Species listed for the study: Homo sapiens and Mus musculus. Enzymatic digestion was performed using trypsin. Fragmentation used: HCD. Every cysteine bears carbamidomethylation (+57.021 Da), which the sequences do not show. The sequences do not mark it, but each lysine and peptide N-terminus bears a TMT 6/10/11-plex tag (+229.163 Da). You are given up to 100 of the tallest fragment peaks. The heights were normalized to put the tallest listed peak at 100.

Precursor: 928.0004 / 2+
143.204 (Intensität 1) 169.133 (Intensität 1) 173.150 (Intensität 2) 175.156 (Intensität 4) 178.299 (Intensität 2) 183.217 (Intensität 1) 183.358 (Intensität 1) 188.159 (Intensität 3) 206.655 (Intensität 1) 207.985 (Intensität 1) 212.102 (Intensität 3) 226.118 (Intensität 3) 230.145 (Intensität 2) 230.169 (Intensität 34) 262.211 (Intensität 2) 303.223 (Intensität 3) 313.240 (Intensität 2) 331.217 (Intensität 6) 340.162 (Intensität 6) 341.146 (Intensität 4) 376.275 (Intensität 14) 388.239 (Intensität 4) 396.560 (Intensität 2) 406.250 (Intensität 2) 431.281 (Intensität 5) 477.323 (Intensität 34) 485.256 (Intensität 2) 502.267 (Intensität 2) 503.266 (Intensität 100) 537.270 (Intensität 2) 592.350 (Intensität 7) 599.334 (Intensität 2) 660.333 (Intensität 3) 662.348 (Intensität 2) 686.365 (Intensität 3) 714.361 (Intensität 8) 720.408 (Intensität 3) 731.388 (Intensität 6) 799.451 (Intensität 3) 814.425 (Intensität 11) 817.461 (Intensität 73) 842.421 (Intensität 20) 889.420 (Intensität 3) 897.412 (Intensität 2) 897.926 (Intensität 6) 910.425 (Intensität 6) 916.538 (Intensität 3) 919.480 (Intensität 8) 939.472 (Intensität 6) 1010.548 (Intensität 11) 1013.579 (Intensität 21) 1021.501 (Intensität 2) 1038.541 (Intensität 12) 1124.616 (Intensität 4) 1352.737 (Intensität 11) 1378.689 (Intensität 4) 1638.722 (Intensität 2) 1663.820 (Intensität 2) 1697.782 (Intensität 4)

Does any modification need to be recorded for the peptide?
The answer is no.

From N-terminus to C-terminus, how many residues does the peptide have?
13 residues long.

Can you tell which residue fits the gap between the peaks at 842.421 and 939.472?
The gap comes to 97.051. The residue that fits is proline (P), residue mass 97.053.

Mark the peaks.
376.275 y1 | 477.323 y2 | 592.350 y3 | 720.408 y4 | 817.461 y5 | 916.538 y6 | 1013.579 y7 | 1352.737 y10 | 331.217 b1 | 388.239 b2 | 503.266 b3 | 714.361 b5 | 842.421 b6 | 939.472 b7 | 1038.541 b8 | 1378.689 b11 | 799.451 y5-H2O | 1124.616 y8-NH3 | 485.256 b3-H2O | 303.223 a1 | 686.365 a5 | 814.425 a6 | 1010.548 a8 | 919.480 precursor-NH3^2 | 212.102 internal PN | 226.118 internal QP | 340.162 internal PNQ | 341.146 internal PQD | 537.270 internal PVPQD | 230.169 intact tag

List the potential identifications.
TGDPNQPVPQDTK
How sure: 99%

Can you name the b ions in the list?
b1, b2, b3, b5, b6, b7, b8 and b11.